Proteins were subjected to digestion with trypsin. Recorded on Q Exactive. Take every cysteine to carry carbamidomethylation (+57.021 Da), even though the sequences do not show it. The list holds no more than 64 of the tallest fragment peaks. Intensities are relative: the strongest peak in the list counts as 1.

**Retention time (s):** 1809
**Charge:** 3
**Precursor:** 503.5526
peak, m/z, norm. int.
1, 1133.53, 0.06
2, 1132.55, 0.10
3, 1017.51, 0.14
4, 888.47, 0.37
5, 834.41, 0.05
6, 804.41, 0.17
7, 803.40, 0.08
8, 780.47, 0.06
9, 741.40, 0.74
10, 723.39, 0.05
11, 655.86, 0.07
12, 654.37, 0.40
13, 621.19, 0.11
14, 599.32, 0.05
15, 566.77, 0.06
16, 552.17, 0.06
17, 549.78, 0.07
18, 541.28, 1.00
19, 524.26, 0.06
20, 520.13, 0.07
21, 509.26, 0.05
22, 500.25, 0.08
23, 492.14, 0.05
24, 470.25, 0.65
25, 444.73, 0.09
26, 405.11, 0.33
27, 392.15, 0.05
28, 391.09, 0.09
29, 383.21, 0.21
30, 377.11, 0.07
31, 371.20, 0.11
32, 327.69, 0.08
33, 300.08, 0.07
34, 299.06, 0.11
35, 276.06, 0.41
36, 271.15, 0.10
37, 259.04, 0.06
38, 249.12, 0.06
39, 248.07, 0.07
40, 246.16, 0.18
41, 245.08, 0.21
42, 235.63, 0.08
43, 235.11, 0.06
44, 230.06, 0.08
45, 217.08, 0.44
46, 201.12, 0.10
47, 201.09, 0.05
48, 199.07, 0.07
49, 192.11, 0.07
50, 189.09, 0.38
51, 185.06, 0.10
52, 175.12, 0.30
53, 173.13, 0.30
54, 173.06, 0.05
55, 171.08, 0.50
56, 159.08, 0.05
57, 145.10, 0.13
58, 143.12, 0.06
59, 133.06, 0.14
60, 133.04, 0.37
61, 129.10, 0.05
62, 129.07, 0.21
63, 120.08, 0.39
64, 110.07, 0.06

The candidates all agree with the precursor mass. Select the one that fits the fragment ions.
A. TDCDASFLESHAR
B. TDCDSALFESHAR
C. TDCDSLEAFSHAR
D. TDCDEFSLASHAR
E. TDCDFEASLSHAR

D, i.e. TDCDEFSLASHAR. Counting the matched b and y ions gives 13 for A, 13 for B, 13 for C, 22 for D and 15 for E.

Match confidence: firm
Peak labels: 110.07 is Imm-H; 120.08 is Imm-F; 133.04 is Imm-C(cam); 159.08 is internal AS; 173.13 is internal SL-CO; 175.12 is y1+; 189.09 is a2+; 192.11 is y3++; 199.07 is b2-H2O+; 201.12 is internal SL; 217.08 is b2+; 235.11 is internal FS; 235.63 is y4++; 245.08 is internal DE; 246.16 is y2+; 248.07 is internal DC-CO; 271.15 is y5++; 276.06 is internal DC; 327.69 is y6++; 371.20 is y7++; 377.11 is b3+; 383.21 is y3+; 391.09 is internal DCD; 392.15 is internal DEF; 405.11 is internal CDE; 444.73 is y8++; 470.25 is y4+; 492.14 is b4+; 500.25 is y9-H2O++; 509.26 is y9++; 520.13 is internal DCDE; 524.26 is y5-NH3+; 541.28 is y5+; 552.17 is internal CDEF; 566.77 is y10++; 621.19 is b5+; 654.37 is y6+; 723.39 is y7-H2O+; 741.40 is y7+; 888.47 is y8+; 1017.51 is y9+; 1132.55 is y10+